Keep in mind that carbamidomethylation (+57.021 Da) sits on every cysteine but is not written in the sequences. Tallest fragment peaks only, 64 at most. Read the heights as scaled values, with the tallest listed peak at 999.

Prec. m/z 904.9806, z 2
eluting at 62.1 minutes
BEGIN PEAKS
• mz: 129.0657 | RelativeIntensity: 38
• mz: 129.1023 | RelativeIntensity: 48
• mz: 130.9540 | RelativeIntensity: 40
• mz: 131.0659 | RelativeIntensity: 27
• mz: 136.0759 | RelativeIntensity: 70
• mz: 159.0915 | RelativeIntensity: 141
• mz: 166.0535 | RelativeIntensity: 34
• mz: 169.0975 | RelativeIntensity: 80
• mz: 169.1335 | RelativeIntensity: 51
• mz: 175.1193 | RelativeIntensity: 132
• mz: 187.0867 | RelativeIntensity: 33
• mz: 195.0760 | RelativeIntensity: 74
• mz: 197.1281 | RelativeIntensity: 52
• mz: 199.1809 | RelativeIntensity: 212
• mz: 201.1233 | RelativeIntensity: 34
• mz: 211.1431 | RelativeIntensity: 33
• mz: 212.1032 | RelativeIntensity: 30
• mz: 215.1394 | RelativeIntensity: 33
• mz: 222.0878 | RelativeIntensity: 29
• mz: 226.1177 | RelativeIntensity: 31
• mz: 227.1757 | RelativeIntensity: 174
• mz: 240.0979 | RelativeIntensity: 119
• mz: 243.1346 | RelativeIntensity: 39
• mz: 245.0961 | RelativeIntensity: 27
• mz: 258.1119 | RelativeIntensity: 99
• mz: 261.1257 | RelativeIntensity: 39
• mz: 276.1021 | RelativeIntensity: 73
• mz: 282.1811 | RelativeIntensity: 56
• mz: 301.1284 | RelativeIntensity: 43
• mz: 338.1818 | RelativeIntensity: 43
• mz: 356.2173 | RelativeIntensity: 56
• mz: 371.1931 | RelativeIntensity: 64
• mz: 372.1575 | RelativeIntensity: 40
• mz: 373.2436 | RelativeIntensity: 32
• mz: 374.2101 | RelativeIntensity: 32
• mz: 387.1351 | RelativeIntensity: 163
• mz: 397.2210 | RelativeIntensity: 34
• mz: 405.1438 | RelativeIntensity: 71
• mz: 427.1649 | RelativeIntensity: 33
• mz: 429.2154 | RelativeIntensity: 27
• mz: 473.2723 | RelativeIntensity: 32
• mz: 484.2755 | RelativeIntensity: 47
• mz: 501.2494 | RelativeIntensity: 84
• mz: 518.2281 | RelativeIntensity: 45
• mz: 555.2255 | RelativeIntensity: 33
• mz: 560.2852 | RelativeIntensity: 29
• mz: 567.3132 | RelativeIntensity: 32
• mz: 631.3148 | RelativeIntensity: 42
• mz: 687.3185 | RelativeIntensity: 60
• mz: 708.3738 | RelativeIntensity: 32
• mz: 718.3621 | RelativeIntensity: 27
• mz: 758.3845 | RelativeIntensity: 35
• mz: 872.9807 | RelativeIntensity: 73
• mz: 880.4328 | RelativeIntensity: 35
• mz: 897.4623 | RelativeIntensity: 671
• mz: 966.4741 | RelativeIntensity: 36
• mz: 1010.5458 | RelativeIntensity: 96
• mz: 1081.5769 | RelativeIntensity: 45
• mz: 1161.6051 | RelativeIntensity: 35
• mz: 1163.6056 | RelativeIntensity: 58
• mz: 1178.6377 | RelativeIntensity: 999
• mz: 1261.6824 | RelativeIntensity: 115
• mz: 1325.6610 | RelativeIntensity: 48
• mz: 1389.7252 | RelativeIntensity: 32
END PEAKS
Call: LLEQM[+15.9949]PAIPLWYYR
Chance of being right: 0.99
Molecular formula: C87H129N19O21S
Calculated mass: 1807.9331 Da
Intensity explained: 75%
Cleavages seen: 11 of 13
Precursor neutral mass: 1807.947 Da
Order taken from the database: P9-L10
Peak labels: 136.08 = Y immonium, 159.09 = W immonium, 169.10 = internal-PA, 175.12 = y1, 199.18 = a2, 211.14 = internal-IP, 215.14 = internal-LE-28, 227.18 = b2, 243.13 = internal-LE, 245.10 = internal-M[+15.9949]P, 276.10 = internal-QM[+15.9949], 282.18 = internal-PAI, 338.18 = y2, 356.22 = b3, 371.19 = internal-LEQ, 387.14 = internal-EQM[+15.9949]-18, 397.22 = internal-PLW, 405.14 = internal-EQM[+15.9949], 429.22 = internal-M[+15.9949]PAI, 484.28 = b4, 501.25 = y3, 518.23 = internal-LEQM[+15.9949], 560.29 = internal-PLWY, 567.31 = b5-64, 631.31 = b5, 687.32 = y4, 872.98 = precursor-64(2+), 880.43 = y6-17, 897.46 = y6, 1010.55 = y7, 1081.58 = y8, 1161.61 = y9-17, 1178.64 = y9, 1325.66 = y10, 1389.73 = y11-64

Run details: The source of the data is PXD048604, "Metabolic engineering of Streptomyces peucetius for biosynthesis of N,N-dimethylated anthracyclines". Sample species: Streptomyces peucetius subsp. caesius. The proteins were cleaved with trypsin. Spectra from Q Exactive HF, fragmentation method HCD.